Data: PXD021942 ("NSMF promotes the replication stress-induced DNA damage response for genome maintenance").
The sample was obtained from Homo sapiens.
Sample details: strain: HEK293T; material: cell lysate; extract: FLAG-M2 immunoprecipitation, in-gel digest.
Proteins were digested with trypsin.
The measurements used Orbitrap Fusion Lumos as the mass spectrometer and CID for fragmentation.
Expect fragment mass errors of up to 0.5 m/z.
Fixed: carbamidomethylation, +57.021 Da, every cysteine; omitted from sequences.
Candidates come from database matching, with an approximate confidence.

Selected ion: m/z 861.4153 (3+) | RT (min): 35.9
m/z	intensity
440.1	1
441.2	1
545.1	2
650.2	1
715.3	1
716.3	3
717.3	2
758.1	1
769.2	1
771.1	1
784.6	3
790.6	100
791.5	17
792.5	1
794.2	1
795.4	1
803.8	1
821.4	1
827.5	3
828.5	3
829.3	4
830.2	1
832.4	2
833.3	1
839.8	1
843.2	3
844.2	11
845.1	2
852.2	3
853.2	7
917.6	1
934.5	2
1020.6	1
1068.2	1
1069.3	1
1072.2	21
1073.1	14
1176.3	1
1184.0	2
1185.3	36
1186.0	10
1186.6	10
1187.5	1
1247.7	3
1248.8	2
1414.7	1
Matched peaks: 828.5 is y8; 1072.2 is y19(2+); 1185.3 is y21(2+); 790.6 is y21(3+)
Best hit: VNPEPN[+0.9840]VIHIM[+15.9949]GCYILGNPNGEK, probability 0.35 or VNPEPNVIHIM[+15.9949]GCYILGNPN[+0.9840]GEK, probability 0.25
Too few site-determining ions to place the modification firmly.
Precursor neutral mass: 2581.224 Da